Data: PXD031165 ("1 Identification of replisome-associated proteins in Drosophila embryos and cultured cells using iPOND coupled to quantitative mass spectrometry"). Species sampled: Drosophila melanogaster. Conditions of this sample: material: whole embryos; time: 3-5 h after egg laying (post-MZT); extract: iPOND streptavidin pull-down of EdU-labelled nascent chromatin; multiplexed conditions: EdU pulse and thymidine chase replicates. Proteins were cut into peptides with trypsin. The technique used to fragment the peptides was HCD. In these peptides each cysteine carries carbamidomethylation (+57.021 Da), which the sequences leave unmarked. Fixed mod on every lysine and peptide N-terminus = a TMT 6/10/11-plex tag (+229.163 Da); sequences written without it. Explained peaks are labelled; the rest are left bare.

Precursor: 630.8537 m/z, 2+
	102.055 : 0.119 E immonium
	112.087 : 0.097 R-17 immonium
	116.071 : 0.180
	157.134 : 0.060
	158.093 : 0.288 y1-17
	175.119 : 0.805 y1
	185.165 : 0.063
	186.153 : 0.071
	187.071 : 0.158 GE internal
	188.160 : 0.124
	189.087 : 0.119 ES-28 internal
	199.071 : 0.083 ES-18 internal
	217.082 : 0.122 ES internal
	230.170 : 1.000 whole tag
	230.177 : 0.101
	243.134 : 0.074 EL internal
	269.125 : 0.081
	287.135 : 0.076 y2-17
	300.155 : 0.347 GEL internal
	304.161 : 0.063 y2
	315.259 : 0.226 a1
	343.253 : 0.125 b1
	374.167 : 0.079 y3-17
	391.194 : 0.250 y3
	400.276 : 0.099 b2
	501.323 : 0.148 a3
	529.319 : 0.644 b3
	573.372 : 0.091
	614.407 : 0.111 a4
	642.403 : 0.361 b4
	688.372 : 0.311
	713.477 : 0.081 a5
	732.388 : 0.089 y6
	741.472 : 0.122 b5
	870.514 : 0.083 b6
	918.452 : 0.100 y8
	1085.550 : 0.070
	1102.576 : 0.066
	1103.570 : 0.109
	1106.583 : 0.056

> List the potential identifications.
IGELVESER
Conf.: firm, 99%
Close rivals: n/a

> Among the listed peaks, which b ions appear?
b1, b2, b3, b4, b5 and b6.

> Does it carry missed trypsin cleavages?
None present.